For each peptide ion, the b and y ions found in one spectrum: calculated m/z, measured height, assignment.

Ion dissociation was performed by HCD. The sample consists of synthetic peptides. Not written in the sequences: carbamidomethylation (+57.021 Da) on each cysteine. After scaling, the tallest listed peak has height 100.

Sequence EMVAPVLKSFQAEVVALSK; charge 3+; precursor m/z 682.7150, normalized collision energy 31
147.1128/7 [y1]
234.1448/17 [y2]
261.0904/43 [b2]
347.2289/8 [y3]
360.1588/18 [b3]
418.2660/14 [y4]
431.1959/6 [b4]
517.3344/10 [y5]
546.3084/1 [y10²⁺]
616.4028/8 [y6]
627.3171/1 [b6]
653.8719/15 [y12²⁺]
710.4139/28 [y13²⁺]
745.4454/10 [y7]
759.9481/8 [y14²⁺]
808.4745/100 [y15²⁺]
816.4825/15 [y8]
843.9931/33 [y16²⁺]
868.4961/1 [b8]
893.5273/14 [y17²⁺]
944.5411/7 [y9]
1091.6095/7 [y10]
1178.6416/24 [y11]
1306.7366/8 [y12]
1419.8206/3 [y13]

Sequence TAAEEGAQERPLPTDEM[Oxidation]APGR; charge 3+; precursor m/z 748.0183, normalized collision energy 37
173.0921/100 [b2]
175.1190/14 [y1]
244.1292/29 [b3]
329.1932/18 [y3]
373.1718/6 [b4]
400.2303/10 [y4]
495.2215/3 [y9²⁺]
547.2657/5 [y5]
676.3083/13 [y6]
678.3405/4 [y12²⁺]
742.8618/3 [y13²⁺]
791.3352/4 [y7]
806.8911/4 [y14²⁺]
842.4096/4 [y15²⁺]
870.9203/16 [y16²⁺]
892.3829/3 [y8]
935.4416/13 [y17²⁺]
989.4357/7 [y9]
999.9629/4 [y18²⁺]
1035.4814/7 [y19²⁺]
1140.5280/3 [b11]
1199.5725/5 [y11]

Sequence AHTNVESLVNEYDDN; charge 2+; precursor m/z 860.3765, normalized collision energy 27
133.0608/12 [y1]
209.1033/10 [b2]
248.0877/13 [y2]
310.1510/5 [b3]
363.1147/13 [y3]
370.1721/1 [b7²⁺]
424.1939/9 [b4]
426.7141/3 [b8²⁺]
476.2484/8 [b9²⁺]
523.2623/24 [b5]
526.1780/27 [y4]
533.2698/3 [b10²⁺]
597.7911/23 [b11²⁺]
652.3049/33 [b6]
655.2206/6 [y5]
679.3228/3 [b12²⁺]
739.3369/22 [b7]
769.2635/16 [y6]
852.4210/53 [b8]
868.3319/6 [y7]
951.4894/100 [b9]
981.4160/2 [y8]
1065.5323/26 [b10]
1068.4480/2 [y9]
1194.5750/53 [b11]
1357.6383/14 [b12]
1472.6652/7 [b13]

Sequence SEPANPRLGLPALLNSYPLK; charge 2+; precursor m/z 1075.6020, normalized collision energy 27
147.1128/11 [y1]
260.1969/7 [y2]
357.2496/100 [y3]
520.3130/16 [y4]
658.8697/9 [b13²⁺]
715.4117/4 [b14²⁺]
721.3879/12 [y6]
772.4332/6 [b15²⁺]
826.4984/9 [y15²⁺]
834.4720/5 [y7]
883.5198/9 [y16²⁺]
897.4809/6 [b17²⁺]
947.5560/7 [y8]
967.5648/85 [y18²⁺]
1035.5582/29 [b10]
1115.6459/14 [y10]
1203.6481/6 [b12]
1285.7515/5 [y12]
1316.7321/11 [b13]
1429.8162/13 [b14]
1543.8591/6 [b15]
1630.8911/10 [b16]
1793.9545/51 [b17]

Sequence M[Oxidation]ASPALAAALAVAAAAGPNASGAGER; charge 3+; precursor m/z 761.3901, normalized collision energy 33
175.1190/22 [y1]
219.0798/35 [b2]
245.1244/5 [y5²⁺]
306.1118/16 [b3]
429.7068/11 [y9²⁺]
489.2416/8 [y5]
576.2736/14 [y6]
587.2858/5 [b6]
658.3229/7 [b7]
729.3600/7 [b8]
800.3971/23 [b9]
858.4064/53 [y9]
913.4811/9 [b10]
915.4279/100 [y10]
984.5182/25 [b11]
986.4650/48 [y11]
1057.5021/30 [y12]
1128.5392/25 [y13]
1199.5763/13 [y14]

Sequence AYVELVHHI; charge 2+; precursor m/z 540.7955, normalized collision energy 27
132.1019/29 [y1]
235.1077/92 [b2]
269.1608/26 [y2]
406.2197/24 [y3]
423.7452/56 [y7²⁺]
505.2769/52 [y8²⁺]
505.2881/52 [y4]
618.3722/43 [y5]
747.4148/100 [y6]
846.4832/96 [y7]

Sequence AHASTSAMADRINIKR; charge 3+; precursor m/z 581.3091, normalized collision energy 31
175.1190/26 [y1]
209.1033/58 [b2]
280.1404/13 [b3]
303.2139/1 [y2]
367.1725/2 [b4]
400.2667/8 [y6²⁺]
416.2980/1 [y3]
468.2201/1 [b5]
558.8190/1 [y9²⁺]
594.3375/1 [y10²⁺]
637.8535/5 [y11²⁺]
688.3774/8 [y12²⁺]
731.8934/36 [y13²⁺]
767.4119/100 [y14²⁺]
835.9414/1 [y15²⁺]
985.5901/1 [y8]